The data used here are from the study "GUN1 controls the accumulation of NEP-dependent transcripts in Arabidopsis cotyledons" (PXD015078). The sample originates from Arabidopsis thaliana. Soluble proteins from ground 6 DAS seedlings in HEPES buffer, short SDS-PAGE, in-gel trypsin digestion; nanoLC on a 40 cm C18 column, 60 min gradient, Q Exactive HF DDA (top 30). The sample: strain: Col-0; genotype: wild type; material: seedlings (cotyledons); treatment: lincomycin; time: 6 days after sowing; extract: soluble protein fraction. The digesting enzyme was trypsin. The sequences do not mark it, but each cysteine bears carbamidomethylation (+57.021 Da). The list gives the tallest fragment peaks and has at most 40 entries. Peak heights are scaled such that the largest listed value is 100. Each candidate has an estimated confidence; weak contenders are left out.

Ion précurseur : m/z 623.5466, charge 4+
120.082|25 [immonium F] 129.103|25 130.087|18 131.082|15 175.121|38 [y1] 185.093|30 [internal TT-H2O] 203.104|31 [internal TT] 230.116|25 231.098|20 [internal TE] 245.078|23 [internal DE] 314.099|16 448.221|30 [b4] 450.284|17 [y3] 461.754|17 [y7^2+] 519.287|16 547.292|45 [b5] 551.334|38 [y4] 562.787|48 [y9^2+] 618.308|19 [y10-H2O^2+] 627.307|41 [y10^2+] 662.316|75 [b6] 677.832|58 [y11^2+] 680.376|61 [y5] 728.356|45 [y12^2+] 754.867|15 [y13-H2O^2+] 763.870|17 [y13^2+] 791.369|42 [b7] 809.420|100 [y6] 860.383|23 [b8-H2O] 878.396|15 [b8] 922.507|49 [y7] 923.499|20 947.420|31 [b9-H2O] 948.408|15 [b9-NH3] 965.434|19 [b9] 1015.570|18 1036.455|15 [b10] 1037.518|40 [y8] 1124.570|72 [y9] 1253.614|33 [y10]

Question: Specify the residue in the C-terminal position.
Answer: Arginine, i.e. R.

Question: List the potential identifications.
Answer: KGDFVDESSATTESDIEETFKR 0.99

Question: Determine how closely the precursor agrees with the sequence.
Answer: Error +7.0 ppm vs. calculated m/z 623.5422.

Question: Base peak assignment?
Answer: mz=809.420; ion=y6; description=the last 6 residues (EETFKR), charge 1+